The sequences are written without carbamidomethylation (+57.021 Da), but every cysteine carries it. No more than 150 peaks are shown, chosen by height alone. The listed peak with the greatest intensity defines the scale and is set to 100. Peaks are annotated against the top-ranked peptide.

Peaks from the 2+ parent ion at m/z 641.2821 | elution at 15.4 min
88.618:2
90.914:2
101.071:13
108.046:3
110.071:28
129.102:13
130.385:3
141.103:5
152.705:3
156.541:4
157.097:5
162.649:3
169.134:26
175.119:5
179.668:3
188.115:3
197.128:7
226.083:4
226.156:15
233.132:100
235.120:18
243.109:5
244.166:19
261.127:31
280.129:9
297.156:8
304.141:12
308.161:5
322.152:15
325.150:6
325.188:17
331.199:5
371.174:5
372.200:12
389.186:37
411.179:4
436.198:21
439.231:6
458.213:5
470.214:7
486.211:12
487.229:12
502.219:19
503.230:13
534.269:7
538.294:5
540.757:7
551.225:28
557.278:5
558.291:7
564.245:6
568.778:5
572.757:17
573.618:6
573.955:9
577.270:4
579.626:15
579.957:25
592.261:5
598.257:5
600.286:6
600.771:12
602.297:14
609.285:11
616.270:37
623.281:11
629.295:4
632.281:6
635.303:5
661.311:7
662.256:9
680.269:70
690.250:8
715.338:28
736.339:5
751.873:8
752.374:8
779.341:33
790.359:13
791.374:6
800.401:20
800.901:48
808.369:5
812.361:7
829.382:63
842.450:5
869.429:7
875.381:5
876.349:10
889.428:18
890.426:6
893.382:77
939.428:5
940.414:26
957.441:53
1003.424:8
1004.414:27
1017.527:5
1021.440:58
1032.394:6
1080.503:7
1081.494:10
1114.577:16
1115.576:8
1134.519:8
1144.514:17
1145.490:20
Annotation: 101.071 [Q immonium]; 175.119 [y1]; 197.128 [b2-64]; 233.132 [a2]; 243.109 [QN internal]; 261.127 [b2]; 322.152 [y2]; 325.188 [b3-64]; 371.174 [b3-18]; 372.200 [y3-64]; 389.186 [b3]; 436.198 [y3]; 439.231 [b4-64]; 487.229 [y4-64]; 502.219 [y8-18^2+]; 503.230 [b4]; 551.225 [y4]; 602.297 [b5]; 609.285 [precursor-64^2+]; 616.270 [y5-64]; 632.281 [precursor-18^2+]; 662.256 [y5-18]; 680.269 [y5]; 715.338 [y6-64]; 779.341 [y6]; 829.382 [y7-64]; 876.349 [y7-17]; 893.382 [y7]; 957.441 [y8-64]; 1003.424 [y8-18]; 1004.414 [y8-17]; 1021.440 [y8]; 1134.519 [y9]
Putative peptide: M(ox)LQNVEDNM(ox)R
Confidence: 99%
Mods: oxidation on M1 and oxidation on M9 | Chemical formula: C49H84N16O20S2 | Precursor mass error: +0.6 ppm | Matched intensity: 55% | Bonds covered: 9 of 9 | Precursor neutral mass: 1280.550 Da | Residues whose order the peaks leave open: none

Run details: In terms of species, the sample is from Toxoplasma gondii ME49. Recorded for this sample: strain: ME49; extract: in-gel tryptic digest. The sample was digested using trypsin. Recorded on Orbitrap Eclipse.